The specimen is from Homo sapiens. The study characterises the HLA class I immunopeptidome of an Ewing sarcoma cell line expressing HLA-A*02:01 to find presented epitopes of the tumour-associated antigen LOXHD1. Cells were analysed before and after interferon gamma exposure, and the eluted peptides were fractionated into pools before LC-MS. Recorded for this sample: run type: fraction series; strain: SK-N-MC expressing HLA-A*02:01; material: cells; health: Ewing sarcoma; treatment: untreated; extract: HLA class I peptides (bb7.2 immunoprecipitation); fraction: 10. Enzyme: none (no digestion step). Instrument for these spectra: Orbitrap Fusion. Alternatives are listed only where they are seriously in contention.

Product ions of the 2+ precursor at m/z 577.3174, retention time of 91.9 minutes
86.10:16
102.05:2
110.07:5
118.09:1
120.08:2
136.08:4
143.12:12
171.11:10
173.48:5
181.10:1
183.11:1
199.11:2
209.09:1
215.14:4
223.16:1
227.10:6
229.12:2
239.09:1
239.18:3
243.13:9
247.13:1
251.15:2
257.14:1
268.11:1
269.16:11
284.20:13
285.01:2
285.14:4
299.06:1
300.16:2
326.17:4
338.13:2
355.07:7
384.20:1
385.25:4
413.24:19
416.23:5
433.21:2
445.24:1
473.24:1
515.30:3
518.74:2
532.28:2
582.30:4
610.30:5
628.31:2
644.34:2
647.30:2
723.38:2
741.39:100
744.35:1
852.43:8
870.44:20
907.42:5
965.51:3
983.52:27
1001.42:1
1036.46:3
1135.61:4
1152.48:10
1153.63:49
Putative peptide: GLLEPEVFHL (confidence 0.99)
Elemental formula: C55H84N12O15 | Calculated monoisotopic mass: 1152.6179 Da | Precursor mass error: +2.0 ppm | Backbone bonds with an ion: 7 of 9 | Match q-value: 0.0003 | Protein: Carnitine O-palmitoyltransferase 2, mitochondrial (CPT2, P23786) | Residues: 169-178 | Neutral mass: 1152.620 Da
Peak assignments: imm. L/I 86.10; imm. E 102.05; imm. H 110.07; imm. F 120.08; a2 143.12; b2 171.11; internal EP-CO 199.11; internal EP-H2O 209.09; internal LE-CO 215.14; internal EP 227.10; internal EV 229.12; internal LE 243.13; y2-H2O 251.15; internal FH-CO 257.14; y2 269.16; b3 284.20; internal FH 285.14; internal PEV 326.17; internal VFH 384.20; a4 385.25; b4 413.24; y3 416.23; internal PEVF 473.24; y4 515.30; internal PEVFH 610.30; y5 644.34; y6-H2O 723.38; y6 741.39; y7-H2O 852.43; y7 870.44; y8-H2O 965.51; y8 983.52; precursor 1153.63